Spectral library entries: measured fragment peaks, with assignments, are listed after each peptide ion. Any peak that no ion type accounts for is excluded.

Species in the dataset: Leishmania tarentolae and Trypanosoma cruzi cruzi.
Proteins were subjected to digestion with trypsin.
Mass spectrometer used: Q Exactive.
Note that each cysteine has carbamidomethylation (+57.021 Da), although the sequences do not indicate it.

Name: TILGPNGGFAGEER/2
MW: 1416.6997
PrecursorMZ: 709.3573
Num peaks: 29
127.087 6 int(GP-CO)
155.081 4 int(GP)
175.118 8 y1
184.108 3 int(PN-CO)
187.144 100 a2
212.103 8 int(PN)
215.139 77 b2
269.124 6 int(GPN)
304.159 12 y2
326.144 4 int(GPNG)
328.223 5 b3
490.224 18 y4
508.230 3 y10-H2O++
508.725 7 y10-NH3++
517.237 42 y10++
537.236 12 y11-NH3++
544.236 3 y5-NH3
545.746 24 y11++
561.261 23 y5
593.780 5 y12-NH3++
602.290 8 y12++
765.351 18 y7
822.372 31 y8
919.396 3 y9-NH3
936.413 20 y9
1033.467 42 y10
1073.469 6 y11-NH3
1090.489 81 y11
1203.574 42 y12
Assignment confidence: high

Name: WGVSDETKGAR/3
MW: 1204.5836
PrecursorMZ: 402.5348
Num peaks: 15
84.081 15 Imm-K-NH3
129.102 98 int(GV-CO)
157.097 20 int(GV)
159.092 100 Imm-W
175.119 15 y1
266.664 19 y5++
303.179 52 y3
322.178 13 y6-H2O++
396.859 25 prec-NH3+++
431.272 20 y4
432.213 55 y8++
510.260 29 y10++
532.319 21 y5
776.392 18 y7
863.426 69 y8
Assignment confidence: high

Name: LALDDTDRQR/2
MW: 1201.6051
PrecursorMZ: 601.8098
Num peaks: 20
86.097 100 Imm-L/I
112.087 15 Imm-R-NH3
157.133 35 a2
175.119 35 y1
185.128 59 b2
303.176 20 y2
329.175 9 y5-H2O++
329.664 8 y5-NH3++
338.179 81 y5++
395.692 78 y6++
453.209 17 y7++
459.277 26 y3
509.748 29 y8++
545.268 42 y9++
557.283 12 y4-NH3
592.799 22 prec-H2O++
675.354 13 y5
888.377 18 y7-NH3
1001.452 17 y8-NH3
1072.488 17 y9-NH3
Assignment confidence: high